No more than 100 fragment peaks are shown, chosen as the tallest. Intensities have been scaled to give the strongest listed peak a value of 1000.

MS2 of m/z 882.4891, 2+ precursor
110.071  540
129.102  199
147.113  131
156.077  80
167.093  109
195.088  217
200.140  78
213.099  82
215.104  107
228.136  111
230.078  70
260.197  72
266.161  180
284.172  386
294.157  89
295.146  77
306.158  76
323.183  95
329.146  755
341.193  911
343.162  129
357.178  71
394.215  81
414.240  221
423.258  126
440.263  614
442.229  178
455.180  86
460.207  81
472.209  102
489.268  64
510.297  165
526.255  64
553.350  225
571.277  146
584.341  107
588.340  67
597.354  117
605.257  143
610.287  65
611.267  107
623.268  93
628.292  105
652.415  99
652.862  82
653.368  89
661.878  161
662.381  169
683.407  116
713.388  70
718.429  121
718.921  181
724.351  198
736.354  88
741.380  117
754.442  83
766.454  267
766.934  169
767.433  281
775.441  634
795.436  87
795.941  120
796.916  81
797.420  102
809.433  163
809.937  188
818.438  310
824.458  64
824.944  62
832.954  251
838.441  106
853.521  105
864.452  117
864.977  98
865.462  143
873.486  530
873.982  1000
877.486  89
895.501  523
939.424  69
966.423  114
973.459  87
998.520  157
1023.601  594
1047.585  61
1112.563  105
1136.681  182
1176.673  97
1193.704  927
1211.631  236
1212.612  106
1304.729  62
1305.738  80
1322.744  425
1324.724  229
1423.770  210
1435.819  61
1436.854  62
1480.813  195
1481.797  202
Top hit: VDNLEGLKENVIVGHK (99%)
Modifications: none | Intensity explained: 77% | Protein match: DNA-directed RNA polymerase subunit beta' (rpoC, F0RA29) | Observed mass: 1762.964 Da | Order not shown by the fragments: none
What each peak is: y1 (147.113), y2 (284.172), y3 (341.193), y4 (440.263), y5 (553.350), y6 (652.415), y7 (766.454), y8 (895.501), y9 (1023.601), y10 (1136.681), y11 (1193.704), y11^2 (597.354), y12 (1322.744), y12^2 (661.878), y13 (1435.819), y13^2 (718.429), y14^2 (775.441), y15^2 (832.954), b2 (215.104), b3 (329.146), b4 (442.229), b5 (571.277), b6 (628.292), b7 (741.380), b9 (998.520), b10 (1112.563), b11 (1211.631), b12 (1324.724), b13 (1423.770), b14 (1480.813), b15^2 (809.433), y1-H2O (129.102), y2-H2O (266.161), y3-H2O (323.183), y8-H2O (877.486), y11-NH3 (1176.673), y12-H2O (1304.729), y12-NH3 (1305.738), y12-H2O^2 (652.862), y12-NH3^2 (653.368), y14-NH3^2 (766.934), b6-H2O (610.287), b6-NH3 (611.267), b7-NH3 (724.351), a7 (713.388), precursor-H2O^2 (873.486), precursor-NH3^2 (873.982), int. GH-CO (167.093), int. GH (195.088), int. NL-CO (200.140), int. NL (228.136), int. DN (230.078), int. VGH (294.157), int. DNL (343.162), int. NLE (357.178), int. DNLE (472.209), immonium H (110.071), y12^2+i (662.381), y14-NH3^2+i (767.433), b15^2+i (809.937)

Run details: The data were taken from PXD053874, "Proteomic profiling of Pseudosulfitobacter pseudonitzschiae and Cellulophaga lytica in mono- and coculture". Species listed for the study: Cellulophaga lytica and Pseudosulfitobacter pseudonitzschiae. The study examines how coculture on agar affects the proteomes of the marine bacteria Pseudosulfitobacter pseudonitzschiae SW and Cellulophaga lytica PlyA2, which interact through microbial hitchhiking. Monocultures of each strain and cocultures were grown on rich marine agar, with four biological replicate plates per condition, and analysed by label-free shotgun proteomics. Sample conditions: material: cells from agar colonies; medium: RMAR agar (1.2% agar). The peptides result from digestion with trypsin. The instrument was Orbitrap Exploris 480, and the fragmentation method was HCD.